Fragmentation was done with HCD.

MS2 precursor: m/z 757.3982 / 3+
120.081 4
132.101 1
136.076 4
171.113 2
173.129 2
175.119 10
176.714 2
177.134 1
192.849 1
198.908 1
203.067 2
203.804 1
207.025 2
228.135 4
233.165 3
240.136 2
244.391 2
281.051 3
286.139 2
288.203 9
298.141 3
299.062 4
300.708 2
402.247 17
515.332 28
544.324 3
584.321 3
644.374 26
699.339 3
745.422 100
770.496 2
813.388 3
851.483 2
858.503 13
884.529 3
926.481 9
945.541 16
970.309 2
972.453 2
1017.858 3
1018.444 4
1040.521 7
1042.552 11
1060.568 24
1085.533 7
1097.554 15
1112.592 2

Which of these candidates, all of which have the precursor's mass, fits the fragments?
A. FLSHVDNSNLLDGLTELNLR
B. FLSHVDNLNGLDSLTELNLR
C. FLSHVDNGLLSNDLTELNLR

B fits best. Matched b and y ions stand at 10 for A, 15 for B and 10 for C.

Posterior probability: 0.99
Ion assignments: {"120.081": "F immonium", "171.113": "internal GL", "175.119": "y1", "203.067": "internal DS", "228.135": "internal NL", "233.165": "a2", "286.139": "internal GLD", "288.203": "y2", "402.247": "y3", "515.332": "y4", "584.321": "b5", "644.374": "y5", "699.339": "b6", "745.422": "y6", "813.388": "b7", "858.503": "y7", "926.481": "b8", "945.541": "y8", "1040.521": "b9", "1042.552": "y9-H2O", "1060.568": "y9", "1097.554": "b10"}